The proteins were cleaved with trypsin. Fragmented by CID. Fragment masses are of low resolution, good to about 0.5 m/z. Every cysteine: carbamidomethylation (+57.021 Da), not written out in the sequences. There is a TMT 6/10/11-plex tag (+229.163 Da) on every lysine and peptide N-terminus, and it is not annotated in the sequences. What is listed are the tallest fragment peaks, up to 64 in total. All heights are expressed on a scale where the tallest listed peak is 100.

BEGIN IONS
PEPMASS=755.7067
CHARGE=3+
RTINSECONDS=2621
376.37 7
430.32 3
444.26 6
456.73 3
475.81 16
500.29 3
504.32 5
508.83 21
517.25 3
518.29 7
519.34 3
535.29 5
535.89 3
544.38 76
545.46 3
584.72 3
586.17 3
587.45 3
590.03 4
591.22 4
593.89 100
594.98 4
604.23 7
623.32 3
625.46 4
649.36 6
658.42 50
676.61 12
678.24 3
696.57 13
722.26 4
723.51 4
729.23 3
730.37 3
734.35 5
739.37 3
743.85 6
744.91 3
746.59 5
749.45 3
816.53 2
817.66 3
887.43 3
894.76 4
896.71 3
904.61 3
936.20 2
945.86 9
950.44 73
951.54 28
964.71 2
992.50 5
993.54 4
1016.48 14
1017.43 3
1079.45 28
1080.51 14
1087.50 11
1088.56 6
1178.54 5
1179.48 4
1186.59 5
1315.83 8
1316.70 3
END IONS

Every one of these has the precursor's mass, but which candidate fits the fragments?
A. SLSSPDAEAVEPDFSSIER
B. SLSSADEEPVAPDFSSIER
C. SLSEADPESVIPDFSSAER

It's A: SLSSPDAEAVEPDFSSIER. b and y ions with a match: 17 for A, 8 for B and 4 for C.

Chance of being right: 0.99
Fragment ions: y4 504.32 | y5 591.22 | y8 950.44 | y8++ 475.81 | y9 1079.45 | y10 1178.54 | y11++ 625.46 | b2 430.32 | b3 517.25 | b4 604.23 | b6 816.53 | b7 887.43 | b8 1016.48 | b8++ 508.83 | b9 1087.50 | b9++ 544.38 | b10 1186.59 | b10++ 593.89 | b11++ 658.42 | y8 isotope 951.54 | b8 isotope 1017.43 | y9 isotope 1080.51 | b9 isotope 1088.56 | y10 isotope 1179.48